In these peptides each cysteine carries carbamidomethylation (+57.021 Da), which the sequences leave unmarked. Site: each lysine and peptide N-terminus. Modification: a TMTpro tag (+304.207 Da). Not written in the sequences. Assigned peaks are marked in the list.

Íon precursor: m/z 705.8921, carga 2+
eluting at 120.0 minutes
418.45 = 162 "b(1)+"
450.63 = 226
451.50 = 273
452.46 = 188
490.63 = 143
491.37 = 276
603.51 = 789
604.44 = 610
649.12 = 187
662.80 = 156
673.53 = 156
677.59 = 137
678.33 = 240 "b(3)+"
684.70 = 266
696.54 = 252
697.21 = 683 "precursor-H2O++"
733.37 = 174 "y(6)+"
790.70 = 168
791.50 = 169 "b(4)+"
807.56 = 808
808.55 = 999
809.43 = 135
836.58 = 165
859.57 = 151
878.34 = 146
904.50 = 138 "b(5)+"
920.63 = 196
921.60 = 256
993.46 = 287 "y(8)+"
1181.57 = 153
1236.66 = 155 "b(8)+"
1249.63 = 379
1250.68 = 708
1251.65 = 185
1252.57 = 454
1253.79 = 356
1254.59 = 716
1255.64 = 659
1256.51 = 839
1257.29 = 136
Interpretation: LMEILNSMR [high, 98%]
Chemical formula: C54[13C]7H108N14[15N]2O17S2; Calculated monoisotopic mass: 1409.7695 Da; Precursor error: +0.1 ppm; Share of listed intensity explained: 15%; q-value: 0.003; From protein: CBP80/20-dependent translation initiation factor (Ctif, E9Q1U6); Organism: Mus musculus; Residues the ladder does not order: M2-E3, N6-M8

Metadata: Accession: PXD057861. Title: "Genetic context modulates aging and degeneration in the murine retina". Sample origin: Mus musculus. Recorded for this sample: material: retina; mixed conditions: nine mouse strains at 4, 12 and 18 months, both sexes, plus pooled carrier channel. Protease: trypsin. The peptide ions were fragmented by CID; the mass spectrometer was Orbitrap Eclipse. The fragment scans are low resolution (about ±0.5 m/z).